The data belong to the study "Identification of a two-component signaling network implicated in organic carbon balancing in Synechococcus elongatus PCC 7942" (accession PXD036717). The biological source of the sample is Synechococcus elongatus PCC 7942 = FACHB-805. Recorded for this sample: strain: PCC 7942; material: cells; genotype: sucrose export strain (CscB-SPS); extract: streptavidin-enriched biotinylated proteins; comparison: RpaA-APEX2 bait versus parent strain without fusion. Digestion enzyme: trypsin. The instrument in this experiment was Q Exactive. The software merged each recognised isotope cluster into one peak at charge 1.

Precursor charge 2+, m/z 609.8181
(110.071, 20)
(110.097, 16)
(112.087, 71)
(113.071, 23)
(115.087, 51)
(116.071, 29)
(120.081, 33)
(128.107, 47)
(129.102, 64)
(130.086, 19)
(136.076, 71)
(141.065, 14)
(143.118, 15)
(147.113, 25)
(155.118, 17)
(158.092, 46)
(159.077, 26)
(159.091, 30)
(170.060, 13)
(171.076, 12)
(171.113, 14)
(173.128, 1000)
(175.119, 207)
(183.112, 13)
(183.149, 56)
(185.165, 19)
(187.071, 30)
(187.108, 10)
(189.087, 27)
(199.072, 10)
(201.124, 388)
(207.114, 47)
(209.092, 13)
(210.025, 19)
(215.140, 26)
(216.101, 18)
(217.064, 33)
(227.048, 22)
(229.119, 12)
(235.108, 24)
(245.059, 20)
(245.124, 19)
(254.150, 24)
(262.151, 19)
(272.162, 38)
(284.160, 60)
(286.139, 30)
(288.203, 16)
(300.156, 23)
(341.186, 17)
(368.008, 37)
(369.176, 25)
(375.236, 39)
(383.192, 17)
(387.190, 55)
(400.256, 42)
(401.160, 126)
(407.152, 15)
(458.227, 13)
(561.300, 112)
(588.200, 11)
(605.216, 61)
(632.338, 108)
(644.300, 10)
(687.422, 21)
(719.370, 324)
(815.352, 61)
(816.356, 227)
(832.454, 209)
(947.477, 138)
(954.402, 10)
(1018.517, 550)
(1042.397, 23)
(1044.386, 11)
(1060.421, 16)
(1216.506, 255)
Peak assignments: 112.087 [immonium R-NH3], 141.065 [int. SA-H2O], 143.118 [int. VA-CO], 158.092 [y1-NH3], 159.077 [int. SA], 171.113 [int. VA], 173.128 [a2], 175.119 [y1], 183.112 [b2-H2O], 187.071 [int. AD], 201.124 [b2], 216.101 [int. SAG], 229.119 [int. DL], 245.124 [y2-NH3], 254.150 [b3-H2O], 262.151 [y2], 272.162 [b3], 286.139 [int. VAD], 300.156 [int. ADL], 369.176 [b4-H2O], 375.236 [y3], 387.190 [b4], 561.300 [y5], 632.338 [y6], 719.370 [y7], 832.454 [y8], 947.477 [y9], 1018.517 [y10]
Proposed peptide: TVADLSAGEISR
Probability: 0.99
Elemental formula: C50H87N15O20
Theoretical neutral mass: 1217.6252 Da
Precursor error: -2.9 ppm
Measured neutral mass: 1217.622 Da